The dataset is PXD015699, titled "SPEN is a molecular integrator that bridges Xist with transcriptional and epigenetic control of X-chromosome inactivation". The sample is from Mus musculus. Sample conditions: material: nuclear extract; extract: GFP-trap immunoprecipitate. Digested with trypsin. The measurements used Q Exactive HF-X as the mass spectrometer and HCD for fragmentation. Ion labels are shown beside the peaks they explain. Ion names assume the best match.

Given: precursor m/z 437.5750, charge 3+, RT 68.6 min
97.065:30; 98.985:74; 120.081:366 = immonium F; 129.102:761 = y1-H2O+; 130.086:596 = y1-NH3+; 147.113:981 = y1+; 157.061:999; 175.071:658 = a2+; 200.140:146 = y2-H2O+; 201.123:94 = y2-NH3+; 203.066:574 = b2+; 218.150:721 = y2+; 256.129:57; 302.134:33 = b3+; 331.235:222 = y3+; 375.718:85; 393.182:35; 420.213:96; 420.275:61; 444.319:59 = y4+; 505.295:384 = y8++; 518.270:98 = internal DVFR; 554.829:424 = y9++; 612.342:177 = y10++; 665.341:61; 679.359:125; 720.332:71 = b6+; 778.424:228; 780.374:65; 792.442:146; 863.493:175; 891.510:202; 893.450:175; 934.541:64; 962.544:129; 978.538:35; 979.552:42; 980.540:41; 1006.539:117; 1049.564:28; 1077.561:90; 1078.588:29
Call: SDVFRDFLLAK
Assignment confidence: confident, 99%
Formula: C61H95N15O17; Calculated monoisotopic mass: 1309.7030 Da; Precursor mass error: +0.1 ppm; Backbone bonds with an ion: 8 of 10; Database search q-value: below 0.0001; Source protein: Signal-induced proliferation-associated 1-like protein 3 (Sipa1l3, G3X9J0); Measured neutral mass: 1309.703 Da; Order taken from the database: F4-D6